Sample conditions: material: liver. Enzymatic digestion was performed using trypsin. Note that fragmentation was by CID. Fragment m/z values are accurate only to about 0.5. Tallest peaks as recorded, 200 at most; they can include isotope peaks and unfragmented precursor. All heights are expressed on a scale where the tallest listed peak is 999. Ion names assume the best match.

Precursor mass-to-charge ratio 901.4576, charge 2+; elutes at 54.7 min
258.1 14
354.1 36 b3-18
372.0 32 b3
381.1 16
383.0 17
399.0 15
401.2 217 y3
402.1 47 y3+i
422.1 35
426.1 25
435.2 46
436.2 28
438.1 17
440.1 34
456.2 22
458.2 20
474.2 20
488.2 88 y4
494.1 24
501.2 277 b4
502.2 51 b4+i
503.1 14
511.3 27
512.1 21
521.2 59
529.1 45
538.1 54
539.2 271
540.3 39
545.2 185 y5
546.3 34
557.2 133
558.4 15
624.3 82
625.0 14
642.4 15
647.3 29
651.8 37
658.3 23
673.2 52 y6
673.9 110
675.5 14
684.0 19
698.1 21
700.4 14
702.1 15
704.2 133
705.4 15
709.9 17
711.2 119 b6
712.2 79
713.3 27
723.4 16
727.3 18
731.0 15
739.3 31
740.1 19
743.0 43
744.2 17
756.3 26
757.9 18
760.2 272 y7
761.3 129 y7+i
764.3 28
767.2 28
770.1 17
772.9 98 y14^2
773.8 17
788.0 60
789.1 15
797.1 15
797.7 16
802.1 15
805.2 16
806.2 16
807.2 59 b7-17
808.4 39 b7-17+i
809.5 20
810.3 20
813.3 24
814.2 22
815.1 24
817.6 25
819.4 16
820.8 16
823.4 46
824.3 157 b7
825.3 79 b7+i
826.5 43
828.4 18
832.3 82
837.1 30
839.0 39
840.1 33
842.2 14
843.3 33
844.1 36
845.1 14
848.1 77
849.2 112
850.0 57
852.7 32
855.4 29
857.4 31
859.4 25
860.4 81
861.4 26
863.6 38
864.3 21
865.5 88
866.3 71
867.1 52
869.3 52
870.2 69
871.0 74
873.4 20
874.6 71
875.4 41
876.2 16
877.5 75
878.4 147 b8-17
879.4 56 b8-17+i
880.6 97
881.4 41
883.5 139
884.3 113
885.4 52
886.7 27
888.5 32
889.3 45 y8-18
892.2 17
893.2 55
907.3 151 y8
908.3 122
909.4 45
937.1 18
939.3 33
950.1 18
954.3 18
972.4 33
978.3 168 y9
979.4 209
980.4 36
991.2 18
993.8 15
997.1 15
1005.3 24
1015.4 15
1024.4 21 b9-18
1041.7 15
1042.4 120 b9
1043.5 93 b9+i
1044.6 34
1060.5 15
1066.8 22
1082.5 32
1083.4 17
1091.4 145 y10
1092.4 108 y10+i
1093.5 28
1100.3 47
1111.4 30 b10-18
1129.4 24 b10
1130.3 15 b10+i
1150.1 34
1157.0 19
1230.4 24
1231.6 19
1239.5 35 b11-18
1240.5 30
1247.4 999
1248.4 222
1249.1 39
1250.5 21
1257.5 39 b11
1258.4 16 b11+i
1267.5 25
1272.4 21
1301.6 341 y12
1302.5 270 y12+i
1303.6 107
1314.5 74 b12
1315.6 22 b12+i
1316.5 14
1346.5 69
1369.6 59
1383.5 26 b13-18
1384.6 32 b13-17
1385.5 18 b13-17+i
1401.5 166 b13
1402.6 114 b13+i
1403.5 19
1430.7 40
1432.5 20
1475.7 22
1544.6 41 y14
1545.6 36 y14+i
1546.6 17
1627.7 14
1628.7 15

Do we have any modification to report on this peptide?
Yes: carbamidomethylation on the N-terminus.

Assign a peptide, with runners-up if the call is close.
[+57.0215]-VTNEPILAFSQGSPER (0.90)

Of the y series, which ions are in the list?
y3, y4, y5, y6, y7, y8, y9, y10, y12 and y14.

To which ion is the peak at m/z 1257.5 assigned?
Ion b11 is the peak at m/z 1257.5: the first 11 residues (VTNEPILAFSQ), charge 1+.